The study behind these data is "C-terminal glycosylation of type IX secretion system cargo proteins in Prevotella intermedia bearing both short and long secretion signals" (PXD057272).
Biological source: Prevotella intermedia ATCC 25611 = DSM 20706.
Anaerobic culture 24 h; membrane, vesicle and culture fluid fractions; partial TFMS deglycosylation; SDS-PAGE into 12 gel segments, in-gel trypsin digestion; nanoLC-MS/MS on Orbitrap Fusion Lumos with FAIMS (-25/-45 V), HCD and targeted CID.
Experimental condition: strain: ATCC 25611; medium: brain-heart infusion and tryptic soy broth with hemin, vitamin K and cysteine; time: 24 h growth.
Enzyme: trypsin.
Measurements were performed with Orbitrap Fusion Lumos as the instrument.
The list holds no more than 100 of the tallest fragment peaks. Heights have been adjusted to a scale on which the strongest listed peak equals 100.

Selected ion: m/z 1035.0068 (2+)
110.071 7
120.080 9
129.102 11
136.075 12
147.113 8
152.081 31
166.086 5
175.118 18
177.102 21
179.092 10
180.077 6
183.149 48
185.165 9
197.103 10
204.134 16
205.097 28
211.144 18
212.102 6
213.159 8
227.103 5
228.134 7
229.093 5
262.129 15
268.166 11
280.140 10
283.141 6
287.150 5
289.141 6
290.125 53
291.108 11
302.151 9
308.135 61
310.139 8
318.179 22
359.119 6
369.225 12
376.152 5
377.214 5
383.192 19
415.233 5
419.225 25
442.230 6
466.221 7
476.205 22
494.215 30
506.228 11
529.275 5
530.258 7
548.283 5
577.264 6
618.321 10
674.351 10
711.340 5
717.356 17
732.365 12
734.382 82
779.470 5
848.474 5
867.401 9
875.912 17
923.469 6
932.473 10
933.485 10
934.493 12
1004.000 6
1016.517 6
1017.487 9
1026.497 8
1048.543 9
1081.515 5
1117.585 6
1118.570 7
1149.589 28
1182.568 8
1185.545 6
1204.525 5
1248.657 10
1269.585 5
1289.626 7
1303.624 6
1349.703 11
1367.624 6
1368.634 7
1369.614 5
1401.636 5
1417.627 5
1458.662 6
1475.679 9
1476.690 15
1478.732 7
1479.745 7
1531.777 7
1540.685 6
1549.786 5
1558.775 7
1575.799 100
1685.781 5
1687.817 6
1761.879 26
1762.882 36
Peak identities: 1575.80 is y14+ | 734.38 is y6+ | 308.14 is b2+ | 290.13 is b2-H2O+ | 183.15 is int(IP-CO) | 1762.88 is y15+ isotope | 152.08 is a1+ | 494.22 is b3+ | 1149.59 is y10+ | 1761.88 is y15+ | 476.21 is b3-H2O+ | 175.12 is y1+ | 211.14 is int(IP) | 717.36 is y6-NH3+ | 136.08 is imm(Y) | 934.49 is y8+ | 291.11 is b2-NH3+ | 1349.70 is y12+ | 1248.66 is y11+ | 280.14 is a2+ | 1048.54 is y9+ | 1026.50 is p-NH3++ | 466.22 is a3+ | 110.07 is imm(H) | 1558.78 is y14-NH3+ | 180.08 is b1+ | 377.21 is y3+ | 227.10 is int(PE)
Interpretation: [Acetyl]-HQWPETVTNSIPPYTTR
ID confidence: 90%
Other contenders: none in contention
Theoretical neutral mass: 2068.0014 Da
Error: -1.1 ppm
Share of listed intensity explained: 53%
Cleavages seen: 11 of 16
Order not fixed by the main ion series: P4-E5, S10-I11, P12-Y14